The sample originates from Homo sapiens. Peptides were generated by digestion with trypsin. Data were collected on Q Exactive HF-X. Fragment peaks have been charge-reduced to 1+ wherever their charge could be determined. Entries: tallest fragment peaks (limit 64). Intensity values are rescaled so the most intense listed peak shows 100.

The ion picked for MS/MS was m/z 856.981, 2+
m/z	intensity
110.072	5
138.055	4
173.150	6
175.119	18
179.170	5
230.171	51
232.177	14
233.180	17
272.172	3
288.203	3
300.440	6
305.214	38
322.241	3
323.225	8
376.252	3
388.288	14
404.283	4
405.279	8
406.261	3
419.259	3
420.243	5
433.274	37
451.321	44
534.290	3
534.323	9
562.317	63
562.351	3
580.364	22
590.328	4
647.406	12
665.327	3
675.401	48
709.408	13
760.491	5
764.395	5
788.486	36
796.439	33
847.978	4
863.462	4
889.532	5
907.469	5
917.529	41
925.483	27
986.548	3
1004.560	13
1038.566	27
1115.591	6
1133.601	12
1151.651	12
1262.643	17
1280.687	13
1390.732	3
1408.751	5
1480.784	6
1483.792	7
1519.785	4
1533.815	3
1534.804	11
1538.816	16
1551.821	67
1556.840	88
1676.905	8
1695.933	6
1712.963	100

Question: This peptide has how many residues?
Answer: A total of 9 residues.

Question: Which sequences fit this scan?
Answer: [+304.2071]-QEILESEEK[+304.2071]
How sure: very strong
Other candidates: nothing close

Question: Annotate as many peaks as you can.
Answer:
| m/z | ion |
|---|---|
| 451.32 | y1+ |
| 580.36 | y2+ |
| 709.41 | y3+ |
| 796.44 | y4+ |
| 925.48 | y5+ |
| 1038.57 | y6+ |
| 1151.65 | y7+ |
| 1280.69 | y8+ |
| 433.27 | b1+ |
| 562.32 | b2+ |
| 675.40 | b3+ |
| 788.49 | b4+ |
| 917.53 | b5+ |
| 1004.56 | b6+ |
| 1133.60 | b7+ |
| 1262.64 | b8+ |
| 562.35 | y2-H2O+ |
| 907.47 | y5-H2O+ |
| 986.55 | b6-H2O+ |
| 1115.59 | b7-H2O+ |
| 405.28 | a1+ |
| 534.32 | a2+ |
| 647.41 | a3+ |
| 760.49 | a4+ |
| 889.53 | a5+ |
| 847.98 | prec-H2O++ |
| 1712.96 | prec+ |
| 305.21 | tag ion |

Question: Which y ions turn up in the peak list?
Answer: y1, y2, y3, y4, y5, y6, y7 and y8.

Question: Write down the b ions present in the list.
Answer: b1, b2, b3, b4, b5, b6, b7 and b8.